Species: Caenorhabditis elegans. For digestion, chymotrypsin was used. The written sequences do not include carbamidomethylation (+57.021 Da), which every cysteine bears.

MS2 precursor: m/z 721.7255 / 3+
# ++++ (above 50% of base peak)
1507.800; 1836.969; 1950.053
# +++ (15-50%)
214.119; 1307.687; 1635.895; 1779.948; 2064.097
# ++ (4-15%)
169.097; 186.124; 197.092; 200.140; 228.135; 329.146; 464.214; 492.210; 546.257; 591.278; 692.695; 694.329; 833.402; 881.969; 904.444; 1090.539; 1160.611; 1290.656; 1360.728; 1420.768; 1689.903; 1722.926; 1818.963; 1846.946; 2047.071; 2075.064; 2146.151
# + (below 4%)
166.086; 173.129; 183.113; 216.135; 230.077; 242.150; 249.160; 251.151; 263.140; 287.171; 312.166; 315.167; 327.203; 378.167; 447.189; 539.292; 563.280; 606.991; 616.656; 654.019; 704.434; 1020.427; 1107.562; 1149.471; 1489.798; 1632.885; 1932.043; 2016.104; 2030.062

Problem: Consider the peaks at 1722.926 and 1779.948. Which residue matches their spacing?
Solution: Between the peaks lies a gap of 57.022, matching glycine (G), for which the residue mass is 57.021.

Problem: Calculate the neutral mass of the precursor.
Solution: From (m/z − 1.00728) × 3 we get 2162.155 Da.

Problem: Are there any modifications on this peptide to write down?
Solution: No, nothing to report.

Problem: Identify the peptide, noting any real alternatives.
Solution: VNLGGSKSISISVARGGGRGSGF
Est. probability: 99%

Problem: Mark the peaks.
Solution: 166.086 [y1]; 186.124 [a2]; 197.092 [b2-NH3]; 200.140 [int. NL-CO]; 214.119 [b2]; 216.135 [int. SK]; 228.135 [int. NL]; 315.167 [int. LGGS]; 327.203 [b3]; 694.329 [y8]; 833.402 [y9-NH3]; 881.969 [y19-NH3^2]; 904.444 [y10-NH3]; 1090.539 [y12-NH3]; 1107.562 [y12]; 1290.656 [y14-NH3]; 1307.687 [y14]; 1420.768 [y15]; 1489.798 [y16-H2O]; 1507.800 [y16]; 1635.895 [y17]; 1722.926 [y18]; 1779.948 [y19]; 1818.963 [y20-H2O]; 1836.969 [y20]; 1932.043 [y21-H2O]; 1950.053 [y21]; 2047.071 [y22-NH3]; 2064.097 [y22]